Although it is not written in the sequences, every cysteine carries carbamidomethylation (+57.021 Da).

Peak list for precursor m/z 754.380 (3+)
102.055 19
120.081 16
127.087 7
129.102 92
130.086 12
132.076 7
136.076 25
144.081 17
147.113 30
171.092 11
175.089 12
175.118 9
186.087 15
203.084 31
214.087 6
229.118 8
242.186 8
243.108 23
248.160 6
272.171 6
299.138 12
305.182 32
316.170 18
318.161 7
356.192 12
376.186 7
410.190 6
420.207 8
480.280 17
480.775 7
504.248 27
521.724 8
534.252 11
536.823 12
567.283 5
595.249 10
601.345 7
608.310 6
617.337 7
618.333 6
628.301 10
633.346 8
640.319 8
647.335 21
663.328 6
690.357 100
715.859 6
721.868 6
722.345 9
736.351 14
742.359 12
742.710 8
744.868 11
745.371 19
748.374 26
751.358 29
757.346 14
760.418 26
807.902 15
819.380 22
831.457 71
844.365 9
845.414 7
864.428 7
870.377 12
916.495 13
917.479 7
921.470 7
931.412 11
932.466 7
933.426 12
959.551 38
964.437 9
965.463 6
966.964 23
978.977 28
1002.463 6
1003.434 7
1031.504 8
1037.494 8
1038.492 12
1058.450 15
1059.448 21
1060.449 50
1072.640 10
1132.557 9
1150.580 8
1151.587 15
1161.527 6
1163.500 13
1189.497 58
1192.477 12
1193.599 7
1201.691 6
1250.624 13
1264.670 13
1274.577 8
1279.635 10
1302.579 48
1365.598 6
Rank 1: AREAAEESSEEIKALLNDGTK
Confidence: 99%
Mods: none
Cleavages seen: 14 of 20
Organism: Bacteroides intestinalis
Neutral mass: 2260.118 Da
Residues whose order the peaks leave open: A1-E6
Explained peaks: 102.055 immonium E | 129.102 y1-H2O+ | 130.086 y1-NH3+ | 147.113 y1+ | 242.186 internal IK | 248.160 y2+ | 305.182 y3+ | 420.207 y4+ | 480.280 y9++ | 521.724 b10-H2O++ | 534.252 y5+ | 536.823 y10++ | 595.249 b11++ | 601.345 y11++ | 628.301 b6+ | 647.335 y6+ | 742.359 b14-H2O++ | 748.374 p-H2O+++ | 751.358 b14++ | 757.346 b7+ | 760.418 y7+ | 807.902 b15++ | 831.457 y8+ | 921.470 b17++ | 931.412 b9+ | 959.551 y9+ | 978.977 b18++ | 1060.449 b10+ | 1072.640 y10+ | 1189.497 b11+ | 1201.691 y11+ | 1274.577 a12+ | 1302.579 b12+

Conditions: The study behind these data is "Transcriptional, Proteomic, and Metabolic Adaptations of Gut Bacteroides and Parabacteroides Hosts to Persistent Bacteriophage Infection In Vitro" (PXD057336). The digestion used trypsin. Run on Orbitrap Exploris 480, fragmented with HCD.